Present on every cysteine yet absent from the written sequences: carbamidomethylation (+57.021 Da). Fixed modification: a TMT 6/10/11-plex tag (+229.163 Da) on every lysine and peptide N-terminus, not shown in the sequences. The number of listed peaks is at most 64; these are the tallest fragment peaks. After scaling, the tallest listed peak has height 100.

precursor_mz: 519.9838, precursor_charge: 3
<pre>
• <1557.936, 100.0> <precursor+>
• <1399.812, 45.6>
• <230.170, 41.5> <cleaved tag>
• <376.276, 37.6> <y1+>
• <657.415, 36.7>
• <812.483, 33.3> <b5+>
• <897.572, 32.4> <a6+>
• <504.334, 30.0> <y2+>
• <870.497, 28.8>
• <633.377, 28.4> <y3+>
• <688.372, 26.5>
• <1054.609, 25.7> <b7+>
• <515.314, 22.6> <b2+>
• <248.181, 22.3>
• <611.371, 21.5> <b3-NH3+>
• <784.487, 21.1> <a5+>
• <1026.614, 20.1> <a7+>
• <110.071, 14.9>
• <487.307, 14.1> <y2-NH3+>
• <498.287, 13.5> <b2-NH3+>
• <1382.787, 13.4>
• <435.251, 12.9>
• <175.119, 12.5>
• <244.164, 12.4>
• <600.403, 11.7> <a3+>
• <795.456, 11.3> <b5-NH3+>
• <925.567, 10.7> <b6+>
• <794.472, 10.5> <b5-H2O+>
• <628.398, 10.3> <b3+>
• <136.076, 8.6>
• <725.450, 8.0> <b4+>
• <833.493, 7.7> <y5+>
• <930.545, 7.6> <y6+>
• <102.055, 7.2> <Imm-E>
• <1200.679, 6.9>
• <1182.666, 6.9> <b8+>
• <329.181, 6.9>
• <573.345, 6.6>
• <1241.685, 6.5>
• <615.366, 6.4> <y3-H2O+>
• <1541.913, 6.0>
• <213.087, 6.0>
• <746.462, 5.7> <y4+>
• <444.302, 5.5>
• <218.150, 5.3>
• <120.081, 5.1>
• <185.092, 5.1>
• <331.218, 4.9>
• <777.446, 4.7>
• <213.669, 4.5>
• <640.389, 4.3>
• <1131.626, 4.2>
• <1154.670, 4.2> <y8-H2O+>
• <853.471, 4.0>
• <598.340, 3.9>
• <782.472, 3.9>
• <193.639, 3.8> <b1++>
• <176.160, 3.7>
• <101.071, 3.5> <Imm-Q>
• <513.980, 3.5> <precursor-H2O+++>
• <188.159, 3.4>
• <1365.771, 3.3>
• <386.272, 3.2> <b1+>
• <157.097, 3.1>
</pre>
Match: RELPSLEQK
Probability: 99%
Theoretical neutral mass: 1556.9292 Da | Precursor error: +0.2 ppm | Protein match: Collagen alpha-3(VI) chain (COL6A3, P12111) | Residues: 1395-1403 | Order not shown by the fragments: none

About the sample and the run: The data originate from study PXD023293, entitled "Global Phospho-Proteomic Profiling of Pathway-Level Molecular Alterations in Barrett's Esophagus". Sample origin: Homo sapiens. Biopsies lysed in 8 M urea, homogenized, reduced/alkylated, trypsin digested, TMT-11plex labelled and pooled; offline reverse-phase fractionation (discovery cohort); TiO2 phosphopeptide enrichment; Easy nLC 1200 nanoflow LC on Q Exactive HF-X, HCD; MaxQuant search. Recorded for this sample: material: esophageal biopsy; multiplexed: Barrett's esophagus, paired adjacent normal and non-Barrett's control biopsies. Digestion: trypsin. Instrument: Q Exactive HF-X. Processing: isotope clusters collapsed and converted to charge 1; other peaks left as measured.